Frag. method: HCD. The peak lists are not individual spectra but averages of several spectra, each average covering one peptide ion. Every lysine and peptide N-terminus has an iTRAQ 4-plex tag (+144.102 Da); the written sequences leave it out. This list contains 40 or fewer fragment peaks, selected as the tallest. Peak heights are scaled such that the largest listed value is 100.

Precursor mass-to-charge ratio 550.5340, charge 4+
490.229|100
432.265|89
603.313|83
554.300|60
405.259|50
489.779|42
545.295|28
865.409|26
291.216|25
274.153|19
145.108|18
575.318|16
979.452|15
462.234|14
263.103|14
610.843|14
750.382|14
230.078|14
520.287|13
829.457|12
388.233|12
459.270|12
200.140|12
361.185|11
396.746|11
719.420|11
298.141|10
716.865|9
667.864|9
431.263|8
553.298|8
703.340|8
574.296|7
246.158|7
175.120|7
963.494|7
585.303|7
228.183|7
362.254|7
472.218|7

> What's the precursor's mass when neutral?
2198.107 Da = 4 × (m/z − 1.00728).

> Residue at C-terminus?
That is lysine (K).

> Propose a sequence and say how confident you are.
ESELFDNIEDAKDNK
Certainty: 0.99
Runners-up: nothing close

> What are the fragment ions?
intact tag (145.108), int(DN) (230.078), a1 (246.158), int(FD) (263.103), b1 (274.153), y1 (291.216), b2 (361.185), y2-NH3 (388.233), y4^2 (396.746), y2 (405.259), y5^2 (432.265), int(DAK) (459.270), a3 (462.234), b3-H2O (472.218), y6^2 (489.779), b3 (490.229), y3 (520.287), y7-H2O^2 (545.295), y7^2 (554.300), int(DAKD) (574.296), a4 (575.318), b4-H2O (585.303), b4 (603.313), y8^2 (610.843), y9^2 (667.864), y10-NH3^2 (716.865), b5 (750.382), b6 (865.409), y14^2 (963.494), b7 (979.452)

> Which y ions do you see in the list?
y1, y2, y3, y4, y5, y6, y7, y8, y9 and y14.

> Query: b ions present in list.
b1, b2, b3, b4, b5, b6 and b7.

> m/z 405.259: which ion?
You are looking at y2 at m/z 405.259, which corresponds to the last 2 residues (NK), charge 1+.